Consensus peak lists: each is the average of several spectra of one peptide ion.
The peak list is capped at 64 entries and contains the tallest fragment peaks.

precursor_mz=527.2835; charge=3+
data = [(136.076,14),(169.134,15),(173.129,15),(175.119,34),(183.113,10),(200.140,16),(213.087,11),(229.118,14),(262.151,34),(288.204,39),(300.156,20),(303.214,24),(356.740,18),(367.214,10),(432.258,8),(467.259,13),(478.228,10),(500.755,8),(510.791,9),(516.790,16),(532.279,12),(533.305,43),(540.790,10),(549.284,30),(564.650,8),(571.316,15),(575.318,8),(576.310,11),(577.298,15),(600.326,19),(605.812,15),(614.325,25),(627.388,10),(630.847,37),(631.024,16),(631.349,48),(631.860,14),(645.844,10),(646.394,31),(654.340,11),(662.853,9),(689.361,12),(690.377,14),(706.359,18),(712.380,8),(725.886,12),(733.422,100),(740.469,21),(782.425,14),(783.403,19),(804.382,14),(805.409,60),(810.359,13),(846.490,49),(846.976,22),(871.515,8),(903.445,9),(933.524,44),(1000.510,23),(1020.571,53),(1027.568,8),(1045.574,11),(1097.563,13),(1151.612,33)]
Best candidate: IDAIM(+15.99)SSLSITEKR
Match confidence: 0.99
Modified residues: oxidation on M5
Elemental formula: C66H118N18O24S
Calculated monoisotopic mass: 1578.8287 Da
Matched intensity: 26%
From protein: Histidine-binding periplasmic protein (hisJ, P0AEU0)
Location: 86-99
Species: Escherichia coli
Residues the ladder does not order: I1-D2, I4-M5, S6-L8
Annotated peaks: 175.12: y_1; 229.12: b_2; 300.16: b_3; 303.21: y_2; 367.21: y_6++; 432.26: y_3; 510.79: y_9++; 533.31: y_4; 646.39: y_5; 733.42: y_6; 1020.57: y_9

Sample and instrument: Species sampled: Escherichia coli. Note that fragmentation was by HCD.